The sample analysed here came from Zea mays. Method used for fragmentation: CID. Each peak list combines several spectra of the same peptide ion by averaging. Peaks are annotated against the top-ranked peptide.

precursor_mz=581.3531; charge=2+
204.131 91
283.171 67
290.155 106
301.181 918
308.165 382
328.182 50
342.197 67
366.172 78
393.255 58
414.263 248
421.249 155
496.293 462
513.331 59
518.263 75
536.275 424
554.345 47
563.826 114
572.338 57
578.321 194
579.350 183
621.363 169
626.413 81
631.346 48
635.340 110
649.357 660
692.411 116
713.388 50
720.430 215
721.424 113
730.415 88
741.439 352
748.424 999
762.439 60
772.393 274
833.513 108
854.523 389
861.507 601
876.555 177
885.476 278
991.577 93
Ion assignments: 204.131 (y2); 283.171 (y3-H2O); 290.155 (b3-H2O); 301.181 (y3); 308.165 (b3); 328.182 (internal DLV); 342.197 (internal IDL); 366.172 (internal HID); 393.255 (a4); 414.263 (y4); 421.249 (b4); 496.293 (y9^2); 513.331 (y5); 518.263 (b5-H2O); 536.275 (b5); 572.338 (precursor-H2O^2); 621.363 (a6); 626.413 (y6); 631.346 (b6-H2O); 649.357 (b6); 720.430 (a7); 721.424 (a7+i); 730.415 (b7-H2O); 741.439 (y7); 748.424 (b7); 833.513 (a8); 854.523 (y8); 861.507 (b8); 991.577 (y9)
Match: GLHIDLVLPGK
ID confidence: 0.99
Runners-up: none close
Elemental formula: C54H92N14O14
Theoretical neutral mass: 1160.6917 Da
Intensity explained: 82%
Residues the ladder does not order: G1-L2, G10-K11